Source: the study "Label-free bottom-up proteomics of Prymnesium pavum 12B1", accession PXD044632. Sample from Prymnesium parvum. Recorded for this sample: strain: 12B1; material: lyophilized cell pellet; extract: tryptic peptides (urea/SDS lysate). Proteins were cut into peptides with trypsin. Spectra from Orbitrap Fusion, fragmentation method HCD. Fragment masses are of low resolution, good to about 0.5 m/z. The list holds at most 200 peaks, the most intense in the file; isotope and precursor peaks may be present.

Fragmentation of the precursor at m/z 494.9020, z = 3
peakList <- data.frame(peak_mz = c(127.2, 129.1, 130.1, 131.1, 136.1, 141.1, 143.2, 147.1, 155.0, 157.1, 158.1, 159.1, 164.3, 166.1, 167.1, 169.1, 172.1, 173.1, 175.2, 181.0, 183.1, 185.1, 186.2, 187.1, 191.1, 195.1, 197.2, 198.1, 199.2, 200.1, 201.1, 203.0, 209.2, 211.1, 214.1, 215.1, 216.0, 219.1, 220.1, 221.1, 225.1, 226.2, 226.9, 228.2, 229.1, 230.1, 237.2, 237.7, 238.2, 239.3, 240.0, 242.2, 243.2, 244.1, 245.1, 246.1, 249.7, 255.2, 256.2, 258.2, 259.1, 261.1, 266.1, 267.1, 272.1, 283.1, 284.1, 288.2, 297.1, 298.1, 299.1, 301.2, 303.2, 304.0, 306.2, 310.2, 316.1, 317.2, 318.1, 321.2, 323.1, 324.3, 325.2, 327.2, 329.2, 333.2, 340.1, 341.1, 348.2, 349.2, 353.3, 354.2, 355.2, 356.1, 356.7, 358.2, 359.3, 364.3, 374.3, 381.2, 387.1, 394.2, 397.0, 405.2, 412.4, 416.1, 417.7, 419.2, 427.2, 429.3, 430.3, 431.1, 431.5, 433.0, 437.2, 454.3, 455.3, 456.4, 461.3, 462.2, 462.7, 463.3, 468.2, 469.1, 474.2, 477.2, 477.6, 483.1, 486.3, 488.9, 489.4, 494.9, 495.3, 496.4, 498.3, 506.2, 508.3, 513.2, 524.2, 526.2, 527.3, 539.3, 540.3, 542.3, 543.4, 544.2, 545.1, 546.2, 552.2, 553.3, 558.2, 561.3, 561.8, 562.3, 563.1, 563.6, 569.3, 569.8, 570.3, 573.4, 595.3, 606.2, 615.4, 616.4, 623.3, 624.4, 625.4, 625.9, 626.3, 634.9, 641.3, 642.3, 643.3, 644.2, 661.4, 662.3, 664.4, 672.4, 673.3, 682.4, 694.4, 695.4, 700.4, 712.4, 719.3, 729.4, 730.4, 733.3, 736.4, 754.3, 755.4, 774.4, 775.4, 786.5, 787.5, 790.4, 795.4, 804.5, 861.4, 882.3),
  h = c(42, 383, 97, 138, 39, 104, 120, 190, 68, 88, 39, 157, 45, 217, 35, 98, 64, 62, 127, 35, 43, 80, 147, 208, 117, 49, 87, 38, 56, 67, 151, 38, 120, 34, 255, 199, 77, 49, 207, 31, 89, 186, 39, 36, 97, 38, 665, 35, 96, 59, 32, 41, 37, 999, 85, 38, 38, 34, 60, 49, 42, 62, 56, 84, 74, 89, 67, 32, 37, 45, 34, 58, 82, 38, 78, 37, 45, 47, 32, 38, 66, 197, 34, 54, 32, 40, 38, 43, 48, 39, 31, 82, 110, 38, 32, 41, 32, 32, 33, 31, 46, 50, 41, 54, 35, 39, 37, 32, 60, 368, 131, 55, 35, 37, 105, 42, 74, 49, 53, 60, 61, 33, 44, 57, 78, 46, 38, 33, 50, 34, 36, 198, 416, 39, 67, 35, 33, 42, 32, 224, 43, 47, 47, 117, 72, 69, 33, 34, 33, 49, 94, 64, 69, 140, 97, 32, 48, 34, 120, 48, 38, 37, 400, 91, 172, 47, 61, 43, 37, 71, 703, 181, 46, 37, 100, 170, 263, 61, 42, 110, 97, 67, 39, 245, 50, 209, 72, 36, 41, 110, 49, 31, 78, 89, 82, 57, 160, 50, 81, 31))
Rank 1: VHSMADINGEGQPK (firm)
Mods: none
Calculated mass: 1481.6933 Da
Mass error: -6.1 ppm
Explained intensity: 34%
Bond coverage: 11 of 13
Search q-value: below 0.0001
Source protein: AMP-dependent synthetase/ligase domain-containing protein (AB1Y20_017771, A0AB34JMP8)
Organism: Prymnesium parvum
Marked peaks:
y1 +K	147.1
y2 +P	244.1
y4 +GQ	429.3
y5 +E	558.2
y6 +G	615.4
y7 +N	729.4
b2 +VH	237.2
b3 +S	324.3
b4 +M	455.3
b5 +A	526.2
b6 +D	641.3
b7 +I	754.3
y1-H2O	129.1
y2-H2O	226.2
y3-H2O	354.2
y3-NH3	355.2
b4-H2O	437.2
b6-H2O	623.3
a2	209.2
y3-NH3 13C	356.1
y4 13C	430.3
b5 13C	527.3
y6 13C	616.4
b6-H2O 13C	624.4
b6 13C	642.3
y7 13C	730.4
b7 13C	755.4